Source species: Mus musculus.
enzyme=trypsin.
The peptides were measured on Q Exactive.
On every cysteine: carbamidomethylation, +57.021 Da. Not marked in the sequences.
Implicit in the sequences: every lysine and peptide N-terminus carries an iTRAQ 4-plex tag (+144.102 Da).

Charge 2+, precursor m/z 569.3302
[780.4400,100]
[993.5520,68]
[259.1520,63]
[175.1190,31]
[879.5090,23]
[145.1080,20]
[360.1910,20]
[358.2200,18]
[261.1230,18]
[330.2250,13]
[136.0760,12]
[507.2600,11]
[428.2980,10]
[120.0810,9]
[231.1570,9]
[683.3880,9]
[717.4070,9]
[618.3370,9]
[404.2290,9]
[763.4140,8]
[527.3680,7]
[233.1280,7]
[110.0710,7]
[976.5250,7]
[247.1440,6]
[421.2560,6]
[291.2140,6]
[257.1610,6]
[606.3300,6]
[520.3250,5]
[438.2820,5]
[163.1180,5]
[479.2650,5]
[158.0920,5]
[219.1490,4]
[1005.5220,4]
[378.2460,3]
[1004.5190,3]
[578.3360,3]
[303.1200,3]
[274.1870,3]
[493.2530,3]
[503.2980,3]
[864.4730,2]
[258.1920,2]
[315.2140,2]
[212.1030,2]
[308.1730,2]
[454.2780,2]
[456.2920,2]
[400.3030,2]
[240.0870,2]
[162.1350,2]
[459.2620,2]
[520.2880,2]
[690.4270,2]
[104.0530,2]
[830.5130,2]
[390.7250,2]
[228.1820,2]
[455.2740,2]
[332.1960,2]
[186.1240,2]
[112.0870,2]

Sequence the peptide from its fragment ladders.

With m/z 569.3302 and charge 2+, the precursor has a neutral mass of 1136.646 Da.

y series read C-terminus first; origin at water plus a proton (19.018):
y1 175.1190: +156.1012 = R
y2 274.1870: +99.0680 = V
y3 421.2560: +147.0690 = F
y4 520.3250: +99.0690 = V
y5 683.3880: +163.0630 = Y
y6 780.4400: +97.0520 = P
y7 879.5090: +99.0690 = V
Beyond the last y ion, up to the whole peptide (MH+): 258.14 = N with the terminal +144.10

b ladder from the N-terminus, baseline proton = 1.007:
b1 259.1520: +258.1447 = N with the terminal +144.10
b2 358.2200: +99.0680 = V
b3 455.2740: +97.0540 = P
b4 618.3370: +163.0630 = Y
b5 717.4070: +99.0700 = V
b6 864.4730: +147.0660 = F
From the final b ion to the whole peptide (MH+ minus water): 255.17 = tentatively R + V, order unknown

Matched to NVPYVFVR, 1136.646 Da calc.

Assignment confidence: firm
Assigned peaks:
imm R-NH3 112.09
imm F 120.08
imm Y 136.08
cleaved tag 145.11
y1-NH3+ 158.09
y1+ 175.12
VF-CO internal 219.15
a1+ 231.16
PY-CO internal 233.13
VF internal 247.14
y2-NH3+ 257.16
b1+ 259.15
PY internal 261.12
y2+ 274.19
a2+ 330.23
b2+ 358.22
VPY internal 360.19
y6++ 390.73
y3-NH3+ 404.23
y3+ 421.26
b3+ 455.27
VPYV internal 459.26
y4-NH3+ 503.30
PYVF internal 507.26
y4+ 520.33
PYVFV internal 606.33
b4+ 618.34
y5+ 683.39
b5+ 717.41
y6-NH3+ 763.41
y6+ 780.44
b6+ 864.47
y7+ 879.51